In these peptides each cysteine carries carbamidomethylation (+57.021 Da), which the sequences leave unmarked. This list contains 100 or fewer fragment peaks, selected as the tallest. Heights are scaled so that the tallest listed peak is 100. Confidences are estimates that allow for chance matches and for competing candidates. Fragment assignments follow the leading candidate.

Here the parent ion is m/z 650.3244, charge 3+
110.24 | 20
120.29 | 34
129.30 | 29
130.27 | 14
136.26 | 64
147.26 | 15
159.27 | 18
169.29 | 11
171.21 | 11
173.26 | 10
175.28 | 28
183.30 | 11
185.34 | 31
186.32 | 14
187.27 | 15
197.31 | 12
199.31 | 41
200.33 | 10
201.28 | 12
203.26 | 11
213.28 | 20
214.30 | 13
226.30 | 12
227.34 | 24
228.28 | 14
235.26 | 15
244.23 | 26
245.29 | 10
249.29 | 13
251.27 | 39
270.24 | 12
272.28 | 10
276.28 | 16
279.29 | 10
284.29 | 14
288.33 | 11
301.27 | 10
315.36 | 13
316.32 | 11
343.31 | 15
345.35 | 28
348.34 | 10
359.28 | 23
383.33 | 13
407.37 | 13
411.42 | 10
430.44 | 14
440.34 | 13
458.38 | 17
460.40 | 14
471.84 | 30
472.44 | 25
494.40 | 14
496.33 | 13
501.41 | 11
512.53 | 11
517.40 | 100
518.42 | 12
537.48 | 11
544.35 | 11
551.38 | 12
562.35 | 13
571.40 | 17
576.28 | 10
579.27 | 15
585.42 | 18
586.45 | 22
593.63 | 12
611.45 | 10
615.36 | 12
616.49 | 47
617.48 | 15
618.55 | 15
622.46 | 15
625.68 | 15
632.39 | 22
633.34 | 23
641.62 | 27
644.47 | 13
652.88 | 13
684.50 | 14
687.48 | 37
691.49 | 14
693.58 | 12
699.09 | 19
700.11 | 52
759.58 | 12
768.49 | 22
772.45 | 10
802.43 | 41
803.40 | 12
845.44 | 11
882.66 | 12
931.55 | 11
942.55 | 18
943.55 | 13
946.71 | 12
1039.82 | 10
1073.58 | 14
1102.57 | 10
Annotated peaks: 175.28 is y1+, 345.35 is y3+, 460.40 is y4+, 517.40 is y5+, 616.49 is y6+, 687.48 is y7+, 802.43 is y8+, 931.55 is y9+, 1102.57 is y11+, 633.34 is y12++, 227.34 is b2+, 585.42 is b6+, 684.50 is b7+, 199.31 is a2+, 136.26 is imm(Y), 518.42 is y5+ 13C, 617.48 is y6+ 13C, 803.40 is y8+ 13C
Candidate: LIDTAAVYGNEDAVGDAVR
Est. probability: 99%
Other contenders: none in contention
PTMs: none; Chemical formula: C83H133N23O31; Theoretical neutral mass: 1947.9538 Da; Neutral mass: 1947.951 Da; Stretches of unproven order: D3-A6, G9-N10, A17-V18

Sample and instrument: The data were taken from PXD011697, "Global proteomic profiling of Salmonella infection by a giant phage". Sample conditions: organism: Salmonella enterica serovar Typhimurium; material: cells; medium: M9CA medium with glucose. The digestion used trypsin. The peptides were measured on Orbitrap Fusion Lumos. Low-resolution MS/MS; allow 0.5 m/z on fragment masses.